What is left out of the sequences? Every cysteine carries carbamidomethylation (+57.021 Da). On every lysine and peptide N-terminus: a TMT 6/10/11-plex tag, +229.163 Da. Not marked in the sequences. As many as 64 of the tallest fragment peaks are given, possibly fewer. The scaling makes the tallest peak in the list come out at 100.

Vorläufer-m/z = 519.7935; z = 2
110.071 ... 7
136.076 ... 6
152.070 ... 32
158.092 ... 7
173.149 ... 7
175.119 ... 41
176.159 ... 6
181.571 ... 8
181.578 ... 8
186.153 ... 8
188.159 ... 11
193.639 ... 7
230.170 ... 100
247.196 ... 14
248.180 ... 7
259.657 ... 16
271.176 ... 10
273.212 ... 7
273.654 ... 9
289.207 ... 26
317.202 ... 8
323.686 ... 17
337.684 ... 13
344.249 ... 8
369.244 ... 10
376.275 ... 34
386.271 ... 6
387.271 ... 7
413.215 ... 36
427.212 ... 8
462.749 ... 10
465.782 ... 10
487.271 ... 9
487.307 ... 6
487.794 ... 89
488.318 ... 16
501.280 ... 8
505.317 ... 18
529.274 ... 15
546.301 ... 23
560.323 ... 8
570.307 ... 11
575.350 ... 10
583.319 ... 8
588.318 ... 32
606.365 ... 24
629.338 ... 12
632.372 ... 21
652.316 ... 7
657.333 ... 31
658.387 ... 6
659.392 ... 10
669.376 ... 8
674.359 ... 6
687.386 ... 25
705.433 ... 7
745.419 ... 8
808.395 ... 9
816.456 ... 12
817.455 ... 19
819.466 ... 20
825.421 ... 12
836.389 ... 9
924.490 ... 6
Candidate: SM(+15.99)STVIR
Match probability: 0.90
Mods: oxidation on M2
Chemical formula: C40[13C]4H80N11[15N]O14S
Calculated monoisotopic mass: 1037.5742 Da
Share of listed intensity explained: 39%
Bond coverage: 5 of 6
Order not fixed by the main ion series: V5-I6
Peak identities:
158.092 y1-NH3
175.119 y1
230.170 whole tag
271.176 y2-NH3
289.207 a1
317.202 b1
387.271 y3
487.271 b3-CH4SO
487.794 precursor-CH4SO++
488.318 y4
575.350 y5
588.318 b4-CH4SO
652.316 b4
658.387 y6-CH4SO
687.386 b5-CH4SO

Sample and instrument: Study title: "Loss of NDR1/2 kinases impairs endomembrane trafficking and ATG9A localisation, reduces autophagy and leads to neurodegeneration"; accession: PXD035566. The analysed material came from Mus musculus. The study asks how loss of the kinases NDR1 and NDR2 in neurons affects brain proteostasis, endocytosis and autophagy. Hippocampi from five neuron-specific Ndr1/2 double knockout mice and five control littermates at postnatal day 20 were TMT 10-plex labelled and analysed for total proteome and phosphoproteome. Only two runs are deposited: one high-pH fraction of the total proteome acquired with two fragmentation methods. Hippocampus lysis, trypsin digestion, TMT 10-plex labelling, pooling, C18 cleanup, sequential TiO2/Fe-NTA phosphoenrichment (flow-through for total proteome), high-pH reversed-phase fractionation; DDA on Orbitrap Eclipse with HCD MS2 or SPS MS3. Enzyme: trypsin. Instrument: Orbitrap Eclipse (fragmentation by HCD).